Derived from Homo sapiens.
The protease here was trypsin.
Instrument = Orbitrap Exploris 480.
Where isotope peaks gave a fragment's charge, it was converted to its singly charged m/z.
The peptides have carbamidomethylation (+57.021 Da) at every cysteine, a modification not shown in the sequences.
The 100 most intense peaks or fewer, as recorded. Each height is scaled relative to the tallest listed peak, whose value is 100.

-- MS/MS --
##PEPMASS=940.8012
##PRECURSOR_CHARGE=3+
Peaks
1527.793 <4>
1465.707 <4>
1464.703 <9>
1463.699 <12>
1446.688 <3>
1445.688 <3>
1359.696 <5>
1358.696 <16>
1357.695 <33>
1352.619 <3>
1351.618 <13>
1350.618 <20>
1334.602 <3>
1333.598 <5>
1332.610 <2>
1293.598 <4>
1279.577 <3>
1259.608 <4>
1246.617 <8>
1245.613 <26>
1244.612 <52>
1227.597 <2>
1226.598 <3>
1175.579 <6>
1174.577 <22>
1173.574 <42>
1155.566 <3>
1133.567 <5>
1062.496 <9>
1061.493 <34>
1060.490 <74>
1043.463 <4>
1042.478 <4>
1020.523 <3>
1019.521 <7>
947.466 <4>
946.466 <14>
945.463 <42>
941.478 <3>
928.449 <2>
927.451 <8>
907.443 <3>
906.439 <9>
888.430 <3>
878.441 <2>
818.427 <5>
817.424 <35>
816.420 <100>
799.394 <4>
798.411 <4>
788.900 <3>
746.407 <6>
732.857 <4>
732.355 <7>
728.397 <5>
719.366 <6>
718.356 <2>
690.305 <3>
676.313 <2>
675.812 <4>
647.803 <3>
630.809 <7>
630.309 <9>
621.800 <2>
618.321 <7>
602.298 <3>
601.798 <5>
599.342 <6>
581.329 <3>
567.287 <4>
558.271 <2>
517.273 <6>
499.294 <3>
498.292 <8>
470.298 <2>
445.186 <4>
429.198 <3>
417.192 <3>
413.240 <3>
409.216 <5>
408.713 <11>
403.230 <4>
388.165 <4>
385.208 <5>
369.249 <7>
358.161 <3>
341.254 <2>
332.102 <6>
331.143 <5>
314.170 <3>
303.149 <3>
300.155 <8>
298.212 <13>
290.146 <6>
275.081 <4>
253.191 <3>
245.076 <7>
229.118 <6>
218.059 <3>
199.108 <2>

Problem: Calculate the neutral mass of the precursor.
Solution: 2819.382 Da, found by subtracting 1.00728 from the m/z and multiplying the difference by 3.

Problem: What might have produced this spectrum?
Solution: LALAETFCLNCGIIALDEPTTNLDR
Reliability: 99%

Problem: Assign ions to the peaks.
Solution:
* 816.420 = y7
* 1060.490 = y9
* 1244.612 = y11
* 945.463 = y8
* 1173.574 = y10
* 817.424 = y7 isotope
* 1061.493 = y9 isotope
* 1357.695 = y12
* 1245.613 = y11 isotope
* 1174.577 = y10 isotope
* 1350.618 = b12
* 1358.696 = y12 isotope
* 946.466 = y8 isotope
* 298.212 = b3
* 1351.618 = b12 isotope
* 1463.699 = b13
* 408.713 = y7++
* 1464.703 = b13 isotope
* 906.439 = b8
* 1062.496 = y9 2nd isotope
* 1246.617 = y11 2nd isotope
* 927.451 = y8-H2O
* 498.292 = b5
* 300.155 = int. ALD
* 1019.521 = b9
* 369.249 = b4
* 618.321 = y5
* 245.076 = int. DE
* 229.118 = int. LD
* 719.366 = y6
* 599.342 = b6
* 746.407 = b7
* 332.102 = int. NCG
* 517.273 = y4
* 290.146 = y2
* 1175.579 = y10 2nd isotope
* 1133.567 = b10
* 818.427 = y7 2nd isotope
* 1333.598 = b12-NH3
* 385.208 = int. ALAE
* 1359.696 = y12 2nd isotope
* 409.216 = y7++ isotope
* 331.143 = int. CGI
* 728.397 = b7-H2O
* 799.394 = y7-NH3
* 403.230 = y3
* 1293.598 = b11
* 388.165 = int. CLN
* 1527.793 = y14
* 1043.463 = y9-NH3
* 1465.707 = b13 2nd isotope
* 445.186 = int. LNCG
* 1042.478 = y9-H2O
* 798.411 = y7-H2O
* 275.081 = int. NC
* 947.466 = y8 2nd isotope
* 413.240 = int. IALD
* 1352.619 = b12 2nd isotope
* 429.198 = int. ALDE
* 1446.688 = b13-NH3
* 581.329 = b6-H2O
* 499.294 = b5 isotope
* 314.170 = int. LAE
* 1334.602 = b12-NH3 isotope
* 907.443 = b8 isotope
* 358.161 = int. LDE
* 1020.523 = b9 isotope
* 888.430 = b8-H2O
* 1155.566 = y10-H2O
* 1445.688 = b13-H2O
* 218.059 = int. CG
* 928.449 = y8-H2O isotope
* 341.254 = a4
* 1332.610 = b12-H2O
* 878.441 = a8
* 470.298 = a5
* 199.108 = int. PT

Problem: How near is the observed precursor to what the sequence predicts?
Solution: Theory gives m/z 940.8017; the error is then -0.6 ppm.

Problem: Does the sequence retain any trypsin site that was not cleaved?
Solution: It has none.